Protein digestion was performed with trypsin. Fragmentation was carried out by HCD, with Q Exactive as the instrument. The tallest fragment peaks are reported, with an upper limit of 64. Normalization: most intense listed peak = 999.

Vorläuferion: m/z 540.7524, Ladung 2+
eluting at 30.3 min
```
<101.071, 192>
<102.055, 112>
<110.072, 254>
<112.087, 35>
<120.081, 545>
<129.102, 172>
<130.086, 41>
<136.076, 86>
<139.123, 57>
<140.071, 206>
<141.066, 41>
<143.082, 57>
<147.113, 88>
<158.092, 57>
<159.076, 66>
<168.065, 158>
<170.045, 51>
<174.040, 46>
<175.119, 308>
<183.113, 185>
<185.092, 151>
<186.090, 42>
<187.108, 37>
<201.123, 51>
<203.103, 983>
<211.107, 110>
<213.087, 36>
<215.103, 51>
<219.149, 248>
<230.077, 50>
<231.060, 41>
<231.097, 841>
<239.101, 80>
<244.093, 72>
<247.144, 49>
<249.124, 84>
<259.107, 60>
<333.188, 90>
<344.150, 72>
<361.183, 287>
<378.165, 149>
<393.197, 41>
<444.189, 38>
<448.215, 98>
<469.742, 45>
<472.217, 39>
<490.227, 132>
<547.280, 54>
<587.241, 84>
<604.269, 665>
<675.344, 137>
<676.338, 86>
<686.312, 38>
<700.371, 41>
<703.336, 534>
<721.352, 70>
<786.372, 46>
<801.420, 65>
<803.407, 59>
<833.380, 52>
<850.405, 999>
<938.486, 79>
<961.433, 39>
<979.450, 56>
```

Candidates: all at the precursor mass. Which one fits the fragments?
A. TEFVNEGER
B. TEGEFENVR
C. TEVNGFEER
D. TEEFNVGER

Select A (TEFVNEGER).

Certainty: 0.99
Ion assignments:
E immonium 102.055
R-NH3 immonium 112.087
F immonium 120.081
y1-NH3 158.092
y1 175.119
a2 203.103
b2-H2O 213.087
internal FV-CO 219.149
b2 231.097
internal NE 244.093
internal FV 247.144
y3 361.183
b3 378.165
y4-H2O 472.217
y4 490.227
y5-NH3 587.241
y5 604.269
y6-NH3 686.312
y6 703.336
y7-NH3 833.380
y7 850.405
y8-H2O 961.433
y8 979.450